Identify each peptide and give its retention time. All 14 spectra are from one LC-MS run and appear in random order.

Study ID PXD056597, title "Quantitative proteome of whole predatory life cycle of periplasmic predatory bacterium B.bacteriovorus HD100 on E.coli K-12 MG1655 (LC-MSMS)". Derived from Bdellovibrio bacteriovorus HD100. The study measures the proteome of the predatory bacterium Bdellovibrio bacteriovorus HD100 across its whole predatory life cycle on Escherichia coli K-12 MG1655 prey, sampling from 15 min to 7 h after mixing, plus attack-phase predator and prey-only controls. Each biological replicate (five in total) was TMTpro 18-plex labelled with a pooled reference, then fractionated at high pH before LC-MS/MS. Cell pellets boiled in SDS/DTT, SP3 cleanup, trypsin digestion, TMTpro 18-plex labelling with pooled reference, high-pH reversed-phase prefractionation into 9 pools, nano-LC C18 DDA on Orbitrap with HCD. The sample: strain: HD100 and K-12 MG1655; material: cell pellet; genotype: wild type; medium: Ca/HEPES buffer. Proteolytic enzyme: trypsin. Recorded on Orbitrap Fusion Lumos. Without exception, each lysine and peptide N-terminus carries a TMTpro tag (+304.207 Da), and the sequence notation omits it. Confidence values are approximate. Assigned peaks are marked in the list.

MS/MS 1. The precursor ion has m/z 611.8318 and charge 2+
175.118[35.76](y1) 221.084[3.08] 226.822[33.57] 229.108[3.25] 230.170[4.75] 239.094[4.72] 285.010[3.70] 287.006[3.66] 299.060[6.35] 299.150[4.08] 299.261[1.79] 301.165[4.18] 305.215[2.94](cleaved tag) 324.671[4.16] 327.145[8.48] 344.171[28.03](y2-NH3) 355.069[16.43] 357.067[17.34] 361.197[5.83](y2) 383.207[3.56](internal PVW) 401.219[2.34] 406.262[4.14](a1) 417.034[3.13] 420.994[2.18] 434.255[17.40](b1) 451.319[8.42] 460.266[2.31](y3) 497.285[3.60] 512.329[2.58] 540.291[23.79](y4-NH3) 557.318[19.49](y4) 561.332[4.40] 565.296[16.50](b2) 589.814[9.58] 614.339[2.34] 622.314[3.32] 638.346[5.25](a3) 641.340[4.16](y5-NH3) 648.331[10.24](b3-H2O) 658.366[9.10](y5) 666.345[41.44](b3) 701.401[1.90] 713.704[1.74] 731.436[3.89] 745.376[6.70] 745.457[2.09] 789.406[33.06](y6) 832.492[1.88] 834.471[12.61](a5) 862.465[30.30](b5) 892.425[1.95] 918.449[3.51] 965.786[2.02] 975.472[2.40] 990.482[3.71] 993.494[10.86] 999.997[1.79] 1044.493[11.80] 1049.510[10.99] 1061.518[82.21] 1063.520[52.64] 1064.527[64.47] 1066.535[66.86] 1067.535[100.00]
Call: EMTPVWR
Assignment confidence: 0.99
RT (min): 60.5

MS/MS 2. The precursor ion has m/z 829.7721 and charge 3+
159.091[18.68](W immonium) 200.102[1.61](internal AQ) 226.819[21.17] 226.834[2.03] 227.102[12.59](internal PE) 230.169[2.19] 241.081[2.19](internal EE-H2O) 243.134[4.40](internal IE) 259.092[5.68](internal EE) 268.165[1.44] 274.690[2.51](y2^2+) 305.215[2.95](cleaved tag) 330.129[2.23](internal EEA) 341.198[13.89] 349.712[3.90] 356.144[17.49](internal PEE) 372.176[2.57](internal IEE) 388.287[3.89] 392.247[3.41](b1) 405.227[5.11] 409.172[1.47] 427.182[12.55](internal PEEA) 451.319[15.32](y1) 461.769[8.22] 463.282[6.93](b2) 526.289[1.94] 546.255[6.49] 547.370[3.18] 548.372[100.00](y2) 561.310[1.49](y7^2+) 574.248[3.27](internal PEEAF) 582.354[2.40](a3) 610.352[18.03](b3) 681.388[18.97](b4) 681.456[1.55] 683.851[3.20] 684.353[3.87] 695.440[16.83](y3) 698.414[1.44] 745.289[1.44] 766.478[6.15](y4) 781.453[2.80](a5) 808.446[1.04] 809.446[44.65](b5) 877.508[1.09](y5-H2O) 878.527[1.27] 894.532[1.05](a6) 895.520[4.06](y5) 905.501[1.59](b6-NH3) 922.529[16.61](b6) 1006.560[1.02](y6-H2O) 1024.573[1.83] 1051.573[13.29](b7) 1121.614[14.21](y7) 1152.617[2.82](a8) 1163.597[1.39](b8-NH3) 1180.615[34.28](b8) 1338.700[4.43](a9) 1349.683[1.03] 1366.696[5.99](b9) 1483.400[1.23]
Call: SAFAQIEEWPEEAFPK
Assignment confidence: 0.99
RT (min): 87.3

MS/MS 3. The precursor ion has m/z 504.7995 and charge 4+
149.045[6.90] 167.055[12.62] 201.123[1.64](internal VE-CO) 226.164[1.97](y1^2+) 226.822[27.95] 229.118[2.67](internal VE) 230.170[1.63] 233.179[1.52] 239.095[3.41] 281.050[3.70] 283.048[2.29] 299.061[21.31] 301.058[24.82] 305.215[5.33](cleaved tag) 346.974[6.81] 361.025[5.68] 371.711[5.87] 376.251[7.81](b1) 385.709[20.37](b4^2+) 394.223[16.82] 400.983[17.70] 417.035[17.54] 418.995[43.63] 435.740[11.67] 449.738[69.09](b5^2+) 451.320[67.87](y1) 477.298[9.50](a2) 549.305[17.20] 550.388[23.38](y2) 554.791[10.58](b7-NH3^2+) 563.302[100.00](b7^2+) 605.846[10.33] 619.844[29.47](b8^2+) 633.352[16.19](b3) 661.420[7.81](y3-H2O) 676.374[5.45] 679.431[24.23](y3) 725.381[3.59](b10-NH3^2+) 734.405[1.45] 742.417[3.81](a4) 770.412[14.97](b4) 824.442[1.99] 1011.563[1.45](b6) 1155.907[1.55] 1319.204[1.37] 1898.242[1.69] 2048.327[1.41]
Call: AEQHQLNIVEVK
Assignment confidence: 0.99
RT (min): 58.6

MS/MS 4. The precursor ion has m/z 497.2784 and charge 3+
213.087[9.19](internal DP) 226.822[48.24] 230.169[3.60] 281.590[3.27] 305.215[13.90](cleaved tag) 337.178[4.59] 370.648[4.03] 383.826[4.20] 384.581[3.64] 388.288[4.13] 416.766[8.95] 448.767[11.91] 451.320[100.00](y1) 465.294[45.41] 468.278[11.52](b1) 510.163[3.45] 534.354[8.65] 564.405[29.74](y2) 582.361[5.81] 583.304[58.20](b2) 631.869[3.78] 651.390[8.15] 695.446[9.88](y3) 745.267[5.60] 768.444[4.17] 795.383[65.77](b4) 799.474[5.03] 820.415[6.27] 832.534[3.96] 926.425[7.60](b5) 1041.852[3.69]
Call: YDPDMLK
Assignment confidence: 0.95
RT (min): 64.0

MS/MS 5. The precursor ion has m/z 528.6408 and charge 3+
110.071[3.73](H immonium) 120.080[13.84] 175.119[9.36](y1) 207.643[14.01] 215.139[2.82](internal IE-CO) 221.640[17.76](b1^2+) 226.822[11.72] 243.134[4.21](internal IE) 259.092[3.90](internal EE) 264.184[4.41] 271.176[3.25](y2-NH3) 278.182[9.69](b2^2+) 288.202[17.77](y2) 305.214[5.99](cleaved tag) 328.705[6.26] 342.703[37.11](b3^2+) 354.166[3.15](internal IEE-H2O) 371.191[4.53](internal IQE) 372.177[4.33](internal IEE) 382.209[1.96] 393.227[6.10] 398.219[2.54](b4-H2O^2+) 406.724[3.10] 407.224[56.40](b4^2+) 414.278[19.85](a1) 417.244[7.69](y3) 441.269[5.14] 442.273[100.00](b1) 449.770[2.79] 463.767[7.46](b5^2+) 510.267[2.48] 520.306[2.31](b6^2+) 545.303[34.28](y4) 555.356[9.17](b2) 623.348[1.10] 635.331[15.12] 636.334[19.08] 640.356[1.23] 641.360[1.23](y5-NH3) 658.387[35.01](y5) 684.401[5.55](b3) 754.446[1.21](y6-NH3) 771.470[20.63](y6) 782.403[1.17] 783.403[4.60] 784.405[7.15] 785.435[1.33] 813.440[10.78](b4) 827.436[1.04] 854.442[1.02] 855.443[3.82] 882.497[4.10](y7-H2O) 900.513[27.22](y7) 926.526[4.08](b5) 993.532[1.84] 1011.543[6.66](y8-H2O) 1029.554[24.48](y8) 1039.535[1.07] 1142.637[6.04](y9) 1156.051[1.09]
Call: HIEELIQELR
Assignment confidence: 0.99
RT (min): 77.0

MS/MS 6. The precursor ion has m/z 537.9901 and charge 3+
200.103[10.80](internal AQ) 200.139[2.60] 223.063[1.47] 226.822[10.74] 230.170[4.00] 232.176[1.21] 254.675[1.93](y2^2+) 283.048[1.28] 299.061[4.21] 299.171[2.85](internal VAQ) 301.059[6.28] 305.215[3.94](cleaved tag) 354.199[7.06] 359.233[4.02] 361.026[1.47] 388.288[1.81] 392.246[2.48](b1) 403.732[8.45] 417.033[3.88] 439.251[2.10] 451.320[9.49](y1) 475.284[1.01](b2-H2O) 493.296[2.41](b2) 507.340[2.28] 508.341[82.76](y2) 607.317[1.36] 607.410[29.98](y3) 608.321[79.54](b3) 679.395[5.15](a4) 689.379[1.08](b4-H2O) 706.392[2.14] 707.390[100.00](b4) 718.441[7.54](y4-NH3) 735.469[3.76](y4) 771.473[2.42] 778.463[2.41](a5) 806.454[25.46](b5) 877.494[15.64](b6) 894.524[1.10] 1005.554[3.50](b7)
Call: STDVVAQVGK
Assignment confidence: 0.99
RT (min): 54.0

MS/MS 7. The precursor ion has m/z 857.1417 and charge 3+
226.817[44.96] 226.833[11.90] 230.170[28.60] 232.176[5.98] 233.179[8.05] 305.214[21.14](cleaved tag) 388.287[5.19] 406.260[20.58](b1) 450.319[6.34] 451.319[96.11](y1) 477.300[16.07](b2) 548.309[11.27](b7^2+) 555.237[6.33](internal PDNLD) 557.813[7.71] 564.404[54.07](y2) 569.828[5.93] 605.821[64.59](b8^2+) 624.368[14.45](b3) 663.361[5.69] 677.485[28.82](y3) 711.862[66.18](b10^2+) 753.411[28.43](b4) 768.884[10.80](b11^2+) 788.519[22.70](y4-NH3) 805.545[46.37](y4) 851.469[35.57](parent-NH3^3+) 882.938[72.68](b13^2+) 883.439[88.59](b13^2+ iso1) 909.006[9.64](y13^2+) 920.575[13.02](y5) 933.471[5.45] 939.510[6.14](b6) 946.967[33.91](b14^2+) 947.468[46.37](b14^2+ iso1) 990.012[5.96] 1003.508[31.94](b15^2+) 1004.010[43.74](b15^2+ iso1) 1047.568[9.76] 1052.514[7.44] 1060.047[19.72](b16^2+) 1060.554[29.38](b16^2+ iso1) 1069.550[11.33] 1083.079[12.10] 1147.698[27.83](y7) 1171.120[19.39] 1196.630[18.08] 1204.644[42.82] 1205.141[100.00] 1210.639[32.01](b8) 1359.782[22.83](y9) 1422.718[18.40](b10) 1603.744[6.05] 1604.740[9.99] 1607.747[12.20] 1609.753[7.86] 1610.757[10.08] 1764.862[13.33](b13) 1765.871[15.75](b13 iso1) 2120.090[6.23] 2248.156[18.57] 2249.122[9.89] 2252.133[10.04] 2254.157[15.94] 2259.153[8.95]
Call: TAFEVSRDPDNLDQLLK
Assignment confidence: 0.99
RT (min): 78.7

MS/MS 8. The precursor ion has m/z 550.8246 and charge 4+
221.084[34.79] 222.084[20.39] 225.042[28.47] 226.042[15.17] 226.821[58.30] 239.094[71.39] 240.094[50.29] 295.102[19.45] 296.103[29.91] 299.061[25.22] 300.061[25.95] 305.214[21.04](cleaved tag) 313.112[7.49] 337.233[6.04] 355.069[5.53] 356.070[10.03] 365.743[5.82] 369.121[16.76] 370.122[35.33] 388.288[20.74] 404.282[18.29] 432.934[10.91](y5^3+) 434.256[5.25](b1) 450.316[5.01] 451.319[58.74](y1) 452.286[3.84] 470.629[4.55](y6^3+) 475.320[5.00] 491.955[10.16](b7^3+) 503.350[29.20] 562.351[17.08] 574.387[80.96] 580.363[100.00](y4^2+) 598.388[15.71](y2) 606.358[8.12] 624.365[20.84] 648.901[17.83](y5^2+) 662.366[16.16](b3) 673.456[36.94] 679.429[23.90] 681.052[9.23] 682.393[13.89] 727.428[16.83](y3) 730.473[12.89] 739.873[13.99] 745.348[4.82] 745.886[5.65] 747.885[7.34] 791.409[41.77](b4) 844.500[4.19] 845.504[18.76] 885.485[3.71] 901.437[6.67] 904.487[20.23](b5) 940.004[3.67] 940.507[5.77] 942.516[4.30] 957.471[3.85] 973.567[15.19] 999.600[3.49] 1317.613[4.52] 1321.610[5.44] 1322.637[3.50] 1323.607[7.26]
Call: EDIELHKEFK
Assignment confidence: 0.99
Probable co-eluting peptide: VVAVGDQVEK (3+), giving b2 503.350, b3 574.387, b4 673.456, y3 679.429, b5 730.473, b6 845.504, b7 973.567
RT (min): 58.2

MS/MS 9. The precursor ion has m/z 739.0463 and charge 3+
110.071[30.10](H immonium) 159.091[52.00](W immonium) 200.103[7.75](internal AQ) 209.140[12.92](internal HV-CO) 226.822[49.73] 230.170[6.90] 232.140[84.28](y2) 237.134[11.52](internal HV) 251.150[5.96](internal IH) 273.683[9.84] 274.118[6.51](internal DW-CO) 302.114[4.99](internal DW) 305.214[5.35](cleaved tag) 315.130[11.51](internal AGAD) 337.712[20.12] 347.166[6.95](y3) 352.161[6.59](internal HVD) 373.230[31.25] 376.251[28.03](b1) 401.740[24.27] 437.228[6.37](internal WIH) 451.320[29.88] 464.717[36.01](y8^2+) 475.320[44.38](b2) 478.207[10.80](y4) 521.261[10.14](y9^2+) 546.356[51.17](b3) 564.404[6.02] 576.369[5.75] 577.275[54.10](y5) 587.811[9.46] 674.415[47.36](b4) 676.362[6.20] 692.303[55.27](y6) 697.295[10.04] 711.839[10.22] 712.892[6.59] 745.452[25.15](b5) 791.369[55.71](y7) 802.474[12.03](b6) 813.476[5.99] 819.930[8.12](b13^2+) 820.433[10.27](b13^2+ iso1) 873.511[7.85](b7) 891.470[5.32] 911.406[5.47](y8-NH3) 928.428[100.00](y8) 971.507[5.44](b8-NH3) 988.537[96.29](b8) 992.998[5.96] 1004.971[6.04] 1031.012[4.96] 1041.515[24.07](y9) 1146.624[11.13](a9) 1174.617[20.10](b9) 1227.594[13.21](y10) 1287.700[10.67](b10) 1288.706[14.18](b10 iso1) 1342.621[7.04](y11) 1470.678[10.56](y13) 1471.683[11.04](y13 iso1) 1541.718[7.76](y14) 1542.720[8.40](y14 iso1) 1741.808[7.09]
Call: AVAQAGADWIHVDVMDGR
Assignment confidence: 0.99
RT (min): 76.3

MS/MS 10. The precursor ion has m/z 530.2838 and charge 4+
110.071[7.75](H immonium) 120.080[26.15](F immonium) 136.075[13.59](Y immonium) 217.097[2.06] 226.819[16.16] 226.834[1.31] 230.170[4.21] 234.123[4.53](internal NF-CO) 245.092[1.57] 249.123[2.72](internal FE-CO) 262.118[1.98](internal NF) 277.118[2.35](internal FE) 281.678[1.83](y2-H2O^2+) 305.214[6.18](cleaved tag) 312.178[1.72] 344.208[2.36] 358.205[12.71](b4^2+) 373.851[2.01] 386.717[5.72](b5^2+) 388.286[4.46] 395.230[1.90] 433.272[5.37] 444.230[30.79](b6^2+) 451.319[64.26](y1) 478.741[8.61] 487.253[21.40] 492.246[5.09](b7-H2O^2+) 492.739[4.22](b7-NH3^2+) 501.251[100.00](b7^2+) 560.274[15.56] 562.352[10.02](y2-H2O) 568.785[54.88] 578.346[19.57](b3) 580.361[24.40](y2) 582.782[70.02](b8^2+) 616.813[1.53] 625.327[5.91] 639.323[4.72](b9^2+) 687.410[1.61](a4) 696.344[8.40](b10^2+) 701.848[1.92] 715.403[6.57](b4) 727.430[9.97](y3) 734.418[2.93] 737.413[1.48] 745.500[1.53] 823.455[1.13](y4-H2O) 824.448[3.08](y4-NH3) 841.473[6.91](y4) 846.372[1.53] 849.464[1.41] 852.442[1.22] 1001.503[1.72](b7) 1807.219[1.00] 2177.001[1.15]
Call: TTAHGDNYINFEK
Assignment confidence: 0.99
RT (min): 57.0

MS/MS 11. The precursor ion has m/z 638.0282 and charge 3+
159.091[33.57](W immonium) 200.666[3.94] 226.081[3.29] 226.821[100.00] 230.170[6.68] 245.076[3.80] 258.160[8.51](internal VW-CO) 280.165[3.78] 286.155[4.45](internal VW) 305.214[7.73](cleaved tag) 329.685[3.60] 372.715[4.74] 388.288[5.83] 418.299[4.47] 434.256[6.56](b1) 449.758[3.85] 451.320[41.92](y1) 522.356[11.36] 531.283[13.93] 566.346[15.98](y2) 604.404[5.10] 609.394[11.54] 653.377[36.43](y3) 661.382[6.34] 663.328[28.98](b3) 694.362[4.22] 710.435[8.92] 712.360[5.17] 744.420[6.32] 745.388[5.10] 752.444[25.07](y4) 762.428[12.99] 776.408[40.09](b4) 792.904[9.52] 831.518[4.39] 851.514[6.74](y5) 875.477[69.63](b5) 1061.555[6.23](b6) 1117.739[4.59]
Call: ENDLVWVVSDK
Assignment confidence: 0.99
RT (min): 80.6

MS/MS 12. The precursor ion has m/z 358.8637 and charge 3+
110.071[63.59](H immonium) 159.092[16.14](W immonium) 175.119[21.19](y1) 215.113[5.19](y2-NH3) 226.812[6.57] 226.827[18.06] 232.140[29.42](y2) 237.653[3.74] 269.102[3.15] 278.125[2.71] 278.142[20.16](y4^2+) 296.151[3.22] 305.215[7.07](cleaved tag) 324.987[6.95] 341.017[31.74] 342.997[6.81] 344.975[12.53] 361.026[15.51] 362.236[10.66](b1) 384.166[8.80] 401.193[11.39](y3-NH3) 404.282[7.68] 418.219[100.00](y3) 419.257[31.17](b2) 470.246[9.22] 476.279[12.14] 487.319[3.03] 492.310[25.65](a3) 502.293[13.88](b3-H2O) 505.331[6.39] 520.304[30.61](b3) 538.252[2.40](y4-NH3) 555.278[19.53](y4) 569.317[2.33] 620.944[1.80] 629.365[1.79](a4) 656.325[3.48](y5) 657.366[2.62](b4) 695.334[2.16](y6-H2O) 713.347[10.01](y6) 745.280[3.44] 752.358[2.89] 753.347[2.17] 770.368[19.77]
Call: GGTHWGR
Assignment confidence: 0.99
RT (min): 29.3

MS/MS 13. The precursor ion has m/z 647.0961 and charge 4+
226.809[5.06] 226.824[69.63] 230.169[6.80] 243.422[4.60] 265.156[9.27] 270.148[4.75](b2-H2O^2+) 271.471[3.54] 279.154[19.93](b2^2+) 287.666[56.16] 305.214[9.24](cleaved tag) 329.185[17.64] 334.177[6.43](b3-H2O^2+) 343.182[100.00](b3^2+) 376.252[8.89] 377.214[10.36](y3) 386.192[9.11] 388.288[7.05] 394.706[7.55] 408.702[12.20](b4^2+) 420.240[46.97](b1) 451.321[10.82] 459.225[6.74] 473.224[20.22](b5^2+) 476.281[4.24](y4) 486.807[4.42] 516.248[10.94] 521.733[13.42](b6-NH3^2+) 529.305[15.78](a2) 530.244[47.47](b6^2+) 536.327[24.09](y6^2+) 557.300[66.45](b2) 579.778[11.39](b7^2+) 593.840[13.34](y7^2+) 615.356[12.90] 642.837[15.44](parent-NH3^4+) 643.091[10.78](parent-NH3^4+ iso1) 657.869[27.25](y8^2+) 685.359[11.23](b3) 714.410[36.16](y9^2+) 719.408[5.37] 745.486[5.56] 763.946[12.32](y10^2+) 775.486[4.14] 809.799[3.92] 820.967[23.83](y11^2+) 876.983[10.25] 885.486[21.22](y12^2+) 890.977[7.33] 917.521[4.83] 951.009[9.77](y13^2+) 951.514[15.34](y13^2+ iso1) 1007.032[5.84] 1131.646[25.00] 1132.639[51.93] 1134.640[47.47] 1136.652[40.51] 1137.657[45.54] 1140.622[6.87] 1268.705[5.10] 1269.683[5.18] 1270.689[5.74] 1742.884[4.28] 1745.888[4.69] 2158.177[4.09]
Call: DHQMENVLQDKYVTTR
Assignment confidence: 0.99
RT (min): 58.2

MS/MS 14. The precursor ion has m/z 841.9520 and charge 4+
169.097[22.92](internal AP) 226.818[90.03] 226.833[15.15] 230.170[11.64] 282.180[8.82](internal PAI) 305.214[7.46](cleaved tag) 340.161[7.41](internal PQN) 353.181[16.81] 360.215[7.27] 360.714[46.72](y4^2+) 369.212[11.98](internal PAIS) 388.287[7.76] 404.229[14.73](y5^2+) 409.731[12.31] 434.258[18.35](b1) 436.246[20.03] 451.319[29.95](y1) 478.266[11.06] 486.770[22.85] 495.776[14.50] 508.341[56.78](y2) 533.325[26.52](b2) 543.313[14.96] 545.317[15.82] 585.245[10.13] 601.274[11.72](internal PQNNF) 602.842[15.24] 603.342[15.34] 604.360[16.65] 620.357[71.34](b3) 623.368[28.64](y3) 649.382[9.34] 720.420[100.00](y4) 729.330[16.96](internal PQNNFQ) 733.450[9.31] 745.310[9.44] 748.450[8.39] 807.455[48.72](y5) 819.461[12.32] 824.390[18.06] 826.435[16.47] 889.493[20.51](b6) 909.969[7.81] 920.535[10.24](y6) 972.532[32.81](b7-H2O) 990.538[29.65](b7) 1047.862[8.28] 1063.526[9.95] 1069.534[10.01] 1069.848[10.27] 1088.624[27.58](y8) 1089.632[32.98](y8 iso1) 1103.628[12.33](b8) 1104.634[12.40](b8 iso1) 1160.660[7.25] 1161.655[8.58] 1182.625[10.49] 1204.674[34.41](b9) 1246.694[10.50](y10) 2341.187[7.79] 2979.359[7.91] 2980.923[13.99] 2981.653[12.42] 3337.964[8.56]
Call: EVSPTATITPQNNFQSVSAPAISPDGK
Assignment confidence: 0.99
RT (min): 71.8